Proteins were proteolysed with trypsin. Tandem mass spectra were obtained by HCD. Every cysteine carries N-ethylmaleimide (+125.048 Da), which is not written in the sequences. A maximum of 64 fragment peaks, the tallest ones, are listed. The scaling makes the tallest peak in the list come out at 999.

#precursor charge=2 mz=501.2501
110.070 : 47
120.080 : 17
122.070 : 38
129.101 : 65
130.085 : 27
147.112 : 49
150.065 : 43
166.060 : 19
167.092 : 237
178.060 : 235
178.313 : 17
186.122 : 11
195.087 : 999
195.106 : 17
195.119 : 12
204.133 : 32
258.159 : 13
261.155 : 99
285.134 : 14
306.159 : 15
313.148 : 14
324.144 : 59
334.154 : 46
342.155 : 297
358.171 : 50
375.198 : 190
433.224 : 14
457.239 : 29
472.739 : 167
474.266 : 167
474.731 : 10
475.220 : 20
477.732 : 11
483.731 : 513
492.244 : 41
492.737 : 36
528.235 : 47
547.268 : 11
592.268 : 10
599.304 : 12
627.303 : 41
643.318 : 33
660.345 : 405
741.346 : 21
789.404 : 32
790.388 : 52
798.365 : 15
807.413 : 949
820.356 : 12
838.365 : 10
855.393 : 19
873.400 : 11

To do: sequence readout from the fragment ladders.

For precursor m/z 501.2501 and charge 2+: neutral mass 1000.486 Da.

y ions in order from the C-terminus, measured from water plus a proton (19.018):
y1 147.112: +128.094 = K
y2 204.133: +57.021 = G
y3 261.155: +57.022 = G
y4 375.198: +114.043 = N
y5 474.266: +99.068 = V
y6 660.345: +186.079 = W
y7 807.413: +147.068 = F
Taking the last y ion from MH+ leaves 194.08 = a mass that would fit G + H

b ladder from the N-terminus, baseline proton = 1.007:
b2 195.087: +194.080 = a mass that would fit G + H
b3 342.155: +147.068 = F
b4 528.235: +186.080 = W
b5 627.303: +99.068 = V
b6 741.346: +114.043 = N
b7 798.365: +57.019 = G
b8 855.393: +57.028 = G
Going from the last b ion to the whole peptide (MH+ minus water): 128.09 = K

Reading, N- to C-terminus: <194.080>FWVNGGK (unresolved stretches are given as masses).

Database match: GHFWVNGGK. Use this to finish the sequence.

The gap of 194.080 is GH, calculated 194.080.
Its calculated mass is 1000.488 Da, and the precursor gives 1000.486.

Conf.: 0.99
Marked peaks: 110.070 (Imm-H); 120.080 (Imm-F); 129.101 (y1-H2O); 130.085 (y1-NH3); 147.112 (y1); 167.092 (a2); 186.122 (y2-H2O); 195.087 (b2); 204.133 (y2); 261.155 (y3); 285.134 (internal-HF); 306.159 (internal-FW-CO); 324.144 (b3-H2O); 334.154 (internal-FW); 342.155 (b3); 358.171 (y4-NH3); 375.198 (y4); 433.224 (internal-FWV); 457.239 (y5-NH3); 472.739 (y8++); 474.266 (y5); 492.244 (precursor-H2O++); 492.737 (precursor-NH3++); 528.235 (b4); 547.268 (internal-FWVN); 599.304 (a5); 627.303 (b5); 643.318 (y6-NH3); 660.345 (y6); 741.346 (b6); 790.388 (y7-NH3); 798.365 (b7); 807.413 (y7); 838.365 (b8-NH3); 855.393 (b8)